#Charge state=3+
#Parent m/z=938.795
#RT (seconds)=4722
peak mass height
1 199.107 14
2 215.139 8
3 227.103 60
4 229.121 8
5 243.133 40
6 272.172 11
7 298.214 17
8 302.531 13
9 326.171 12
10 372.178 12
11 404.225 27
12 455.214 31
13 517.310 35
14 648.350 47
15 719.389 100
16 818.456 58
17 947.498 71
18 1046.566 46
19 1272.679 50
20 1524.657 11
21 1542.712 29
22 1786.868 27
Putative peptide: AIIEEYATHPGDTGSPEVQ[+0.9840]VAMLTQR
Estimated probability: 90%
Modified residues: deamidation on Q19
Molecular formula: C121H192N32O43S
Calculated monoisotopic mass: 2813.3542 Da
Cleavages seen: 10 of 25
Fragment assignments: 404.225 -> y3 | 517.310 -> y4 | 648.350 -> y5 | 719.389 -> y6 | 818.456 -> y7 | 947.498 -> y8 | 1046.566 -> y9 | 1786.868 -> y17 | 298.214 -> b3 | 1542.712 -> b15 | 199.107 -> int(PE-CO) | 215.139 -> int(LT) | 227.103 -> int(PE) | 229.121 -> int(EV) | 243.133 -> int(IE) | 326.171 -> int(PEV) | 372.178 -> int(IEE) | 455.214 -> int(PEVQ[+0.9840])

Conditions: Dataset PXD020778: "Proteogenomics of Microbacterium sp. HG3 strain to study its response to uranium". In terms of species, the sample is from Microbacterium sp. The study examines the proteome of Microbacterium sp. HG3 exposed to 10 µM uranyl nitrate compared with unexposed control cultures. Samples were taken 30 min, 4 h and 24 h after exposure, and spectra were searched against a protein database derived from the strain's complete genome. Experimental condition: strain: HG3. Proteolysis: trypsin. The peptides were measured on Q Exactive HF.